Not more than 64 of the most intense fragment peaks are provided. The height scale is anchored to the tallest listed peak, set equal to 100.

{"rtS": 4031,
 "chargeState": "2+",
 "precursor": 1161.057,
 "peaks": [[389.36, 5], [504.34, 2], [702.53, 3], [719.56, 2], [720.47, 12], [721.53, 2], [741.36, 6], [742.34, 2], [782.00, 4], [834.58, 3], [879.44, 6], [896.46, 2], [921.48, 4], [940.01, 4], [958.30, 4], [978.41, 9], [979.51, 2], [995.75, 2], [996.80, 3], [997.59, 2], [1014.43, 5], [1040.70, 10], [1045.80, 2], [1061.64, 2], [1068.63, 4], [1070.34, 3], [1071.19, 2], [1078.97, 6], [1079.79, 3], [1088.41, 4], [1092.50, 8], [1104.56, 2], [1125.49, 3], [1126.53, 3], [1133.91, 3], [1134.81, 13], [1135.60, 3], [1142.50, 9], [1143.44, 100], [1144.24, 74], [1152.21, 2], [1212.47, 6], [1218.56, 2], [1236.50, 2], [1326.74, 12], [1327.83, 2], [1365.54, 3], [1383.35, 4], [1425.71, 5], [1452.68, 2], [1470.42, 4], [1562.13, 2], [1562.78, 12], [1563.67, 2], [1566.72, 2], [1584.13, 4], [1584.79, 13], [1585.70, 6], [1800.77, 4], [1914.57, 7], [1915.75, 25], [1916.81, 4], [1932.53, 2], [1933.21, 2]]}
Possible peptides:
- QISNSNDHVNGSFSNPLDIEK(+6), 99%
Modified residues: a heavy SILAC label on K21 | Chemical formula: C91[13C]6H151N29O37 | Share of listed intensity explained: 28% | Cleavages seen: 9 of 20 | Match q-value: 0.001 | Protein match: Phosphoribosylaminoimidazole carboxylase (ADE2, P21264) | Residues: 41-61 | Species: Saccharomyces cerevisiae | Observed mass: 2320.099 Da
Ions assigned:
702.53  y6-H2O
720.47  y6
721.53  y6 isotope
741.36  b7-H2O
782.00  y14^2
834.58  y7
879.44  b8-NH3
921.48  y8
940.01  y17^2
978.41  b9-NH3
979.51  b9-NH3 isotope
1040.70  y19^2
1068.63  y9
1092.50  b10-NH3
1152.21  precursor-H2O^2
1236.50  b12-NH3
1326.74  y12
1327.83  y12 isotope
1425.71  y13
1562.78  y14
1563.67  y14 isotope
1584.79  b15-NH3
1585.70  b15-NH3 isotope

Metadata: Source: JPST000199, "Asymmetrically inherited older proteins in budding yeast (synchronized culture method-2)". Organism of origin: Saccharomyces cerevisiae. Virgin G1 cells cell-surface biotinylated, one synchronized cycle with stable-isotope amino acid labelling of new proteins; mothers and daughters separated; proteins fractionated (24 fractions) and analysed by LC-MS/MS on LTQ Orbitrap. Recorded for this sample: run type: fraction series; material: daughter cells; time: one synchronized cell cycle from virgin G1 cells; fraction: 5. Enzyme: trypsin. MS/MS acquired on LTQ Orbitrap. Low-resolution MS/MS; allow 0.5 m/z on fragment masses.